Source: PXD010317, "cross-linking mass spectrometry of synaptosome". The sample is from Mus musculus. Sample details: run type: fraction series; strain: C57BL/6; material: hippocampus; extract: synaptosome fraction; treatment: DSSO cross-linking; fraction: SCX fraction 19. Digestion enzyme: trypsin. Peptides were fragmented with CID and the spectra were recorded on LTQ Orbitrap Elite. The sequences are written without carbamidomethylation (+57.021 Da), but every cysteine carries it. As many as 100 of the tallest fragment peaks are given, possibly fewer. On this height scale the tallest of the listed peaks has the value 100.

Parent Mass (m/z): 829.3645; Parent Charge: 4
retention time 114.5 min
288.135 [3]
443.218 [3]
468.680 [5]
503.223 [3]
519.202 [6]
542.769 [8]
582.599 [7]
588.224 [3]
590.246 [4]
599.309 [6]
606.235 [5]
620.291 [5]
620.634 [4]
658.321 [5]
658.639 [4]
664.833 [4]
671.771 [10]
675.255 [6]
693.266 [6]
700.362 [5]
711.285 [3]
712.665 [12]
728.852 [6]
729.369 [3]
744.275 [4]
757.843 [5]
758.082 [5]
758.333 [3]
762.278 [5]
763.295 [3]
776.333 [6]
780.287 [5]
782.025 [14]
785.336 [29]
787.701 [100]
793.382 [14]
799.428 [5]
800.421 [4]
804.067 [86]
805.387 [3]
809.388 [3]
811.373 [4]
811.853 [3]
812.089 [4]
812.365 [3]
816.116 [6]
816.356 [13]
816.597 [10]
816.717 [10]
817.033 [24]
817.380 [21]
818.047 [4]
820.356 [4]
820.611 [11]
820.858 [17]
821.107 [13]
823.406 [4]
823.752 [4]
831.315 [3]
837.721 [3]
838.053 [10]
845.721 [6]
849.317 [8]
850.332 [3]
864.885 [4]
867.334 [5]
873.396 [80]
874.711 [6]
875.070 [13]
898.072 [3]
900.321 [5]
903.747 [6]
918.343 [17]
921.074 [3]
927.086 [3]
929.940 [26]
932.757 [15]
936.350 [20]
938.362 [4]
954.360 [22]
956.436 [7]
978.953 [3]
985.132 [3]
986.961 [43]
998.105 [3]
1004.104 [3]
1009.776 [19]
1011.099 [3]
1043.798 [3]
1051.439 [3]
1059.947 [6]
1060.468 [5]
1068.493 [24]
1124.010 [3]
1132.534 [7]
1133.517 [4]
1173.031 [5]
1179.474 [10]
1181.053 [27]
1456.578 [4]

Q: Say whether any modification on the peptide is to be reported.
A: Nope.

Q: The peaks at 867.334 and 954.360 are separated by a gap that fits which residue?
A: Subtraction gives 87.026, which matches the residue mass of serine (S) (87.032).

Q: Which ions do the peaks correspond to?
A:
  443.218 y3
  542.769 y8 2+
  599.309 y9 2+
  664.833 y10 2+
  728.852 y11 2+
  793.382 y12 2+
  873.396 y13 2+
  582.599 y13 3+
  929.940 y14 2+
  620.291 y14 3+
  986.961 y15 2+
  1068.493 y16 2+
  712.665 y16 3+
  1132.534 y17 2+
  1181.053 y18 2+
  787.701 y18 3+
  816.717 y19 3+
  845.721 y20 3+
  903.747 y22 3+
  932.757 y23 3+
  956.436 y24 3+
  1009.776 y25 3+
  288.135 b2
  519.202 b4
  606.235 b5
  693.266 b6
  867.334 b8
  954.360 b9
  1179.474 b11
  1456.578 b13
  864.885 y13-NH3 2+
  1124.010 y17-NH3 2+
  588.224 b5-H2O
  675.255 b6-H2O
  762.278 b7-H2O
  849.317 b8-H2O
  936.350 b9-H2O
  503.223 int PQYN

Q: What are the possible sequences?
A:
1. WTCASSSSSPQYNICEQMIQIREDHMR (almost certain)

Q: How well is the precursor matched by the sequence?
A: Taking 829.3666 as the calculated m/z, the error equals -2.5 ppm.

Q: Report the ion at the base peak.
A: The peak at m/z 787.701 is assigned to y18 3+, which represents the last 18 residues (PQYNICEQMIQIREDHMR), charge 3+.